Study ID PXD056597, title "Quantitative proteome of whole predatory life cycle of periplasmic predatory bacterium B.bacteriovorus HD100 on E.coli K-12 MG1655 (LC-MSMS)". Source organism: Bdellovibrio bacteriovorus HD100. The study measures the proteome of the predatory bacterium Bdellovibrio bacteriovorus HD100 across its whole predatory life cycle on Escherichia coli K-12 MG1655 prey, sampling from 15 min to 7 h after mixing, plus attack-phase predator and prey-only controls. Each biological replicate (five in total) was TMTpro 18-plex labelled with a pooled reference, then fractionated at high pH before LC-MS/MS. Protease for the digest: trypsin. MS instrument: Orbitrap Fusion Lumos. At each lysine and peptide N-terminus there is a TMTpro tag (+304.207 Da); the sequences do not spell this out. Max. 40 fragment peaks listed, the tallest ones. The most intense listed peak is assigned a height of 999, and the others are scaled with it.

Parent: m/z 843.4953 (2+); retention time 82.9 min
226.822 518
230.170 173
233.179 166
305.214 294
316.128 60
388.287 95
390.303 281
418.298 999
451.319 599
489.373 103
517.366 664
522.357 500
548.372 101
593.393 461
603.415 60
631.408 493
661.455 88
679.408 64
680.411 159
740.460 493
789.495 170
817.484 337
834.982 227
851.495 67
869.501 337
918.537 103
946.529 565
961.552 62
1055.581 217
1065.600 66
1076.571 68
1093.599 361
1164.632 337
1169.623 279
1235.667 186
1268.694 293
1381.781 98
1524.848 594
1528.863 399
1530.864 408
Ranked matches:
#1 LVNWEFAAK: 0.99
Molecular formula: C68[13C]14H126N14[15N]4O19; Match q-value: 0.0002; From protein: Superoxide dismutase (B9G79_07175, A0A1Z3N7C8); Location: 181-189; Order not fixed by the main ion series: none
Annotation: b1 at 418.30; b2 at 517.37; y1 at 451.32; b5 at 946.53; y2 at 522.36; y4 at 740.46; b3 at 631.41; y3 at 593.39; b6 at 1093.60; b4 at 817.48; y5 at 869.50; b7 at 1164.63; tag ion at 305.21; y8 at 1268.69; a1 at 390.30; y7 at 1169.62; prec-17^2 at 834.98; y6 at 1055.58; b8 at 1235.67; a4 at 789.50; a5 at 918.54; a2 at 489.37; b6-17 at 1076.57; y5-18 at 851.50; a6 at 1065.60; a3 at 603.42; internal-WE at 316.13